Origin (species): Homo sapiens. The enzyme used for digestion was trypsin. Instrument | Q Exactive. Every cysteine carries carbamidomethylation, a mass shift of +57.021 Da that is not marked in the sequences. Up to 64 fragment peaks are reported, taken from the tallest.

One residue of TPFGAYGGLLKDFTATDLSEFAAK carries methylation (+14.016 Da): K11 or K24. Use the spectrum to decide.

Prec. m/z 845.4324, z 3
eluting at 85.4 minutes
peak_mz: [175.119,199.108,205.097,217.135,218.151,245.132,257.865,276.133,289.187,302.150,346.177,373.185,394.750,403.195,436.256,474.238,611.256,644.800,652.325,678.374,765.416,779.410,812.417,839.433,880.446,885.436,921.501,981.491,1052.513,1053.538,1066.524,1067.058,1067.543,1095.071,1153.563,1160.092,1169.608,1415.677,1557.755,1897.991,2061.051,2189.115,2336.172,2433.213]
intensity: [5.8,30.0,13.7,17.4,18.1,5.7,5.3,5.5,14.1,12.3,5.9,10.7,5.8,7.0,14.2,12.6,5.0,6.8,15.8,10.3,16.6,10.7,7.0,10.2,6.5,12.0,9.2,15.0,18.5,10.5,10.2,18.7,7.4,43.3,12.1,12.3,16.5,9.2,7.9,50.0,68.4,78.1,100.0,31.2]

On the basis of y2 at 218.151, y7 at 765.416 and y10 at 1052.513, the site that fits is K11, not K24. K11 is the site: TPFGAYGGLLK[Methyl]DFTATDLSEFAAK.

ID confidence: probable
Peak annotations: [(2336.172, "y22"), (2189.115, "y21"), (2061.051, "y19"), (1897.991, "y18"), (1095.071, "y21++"), (2433.213, "y23"), (199.108, "b2"), (1052.513, "y10"), (218.151, "y2"), (765.416, "y7"), (652.325, "y6"), (981.491, "y9"), (436.256, "y4"), (289.187, "y3"), (205.097, "FG internal"), (474.238, "b5"), (1160.092, "y22-NH3++"), (302.150, "PFG internal"), (1153.563, "y11"), (885.436, "b17++"), (373.185, "PFGA internal"), (839.433, "prec-H2O+++"), (1415.677, "y13"), (1557.755, "y14"), (403.195, "b4"), (880.446, "y8"), (346.177, "b3"), (276.133, "FGA internal")]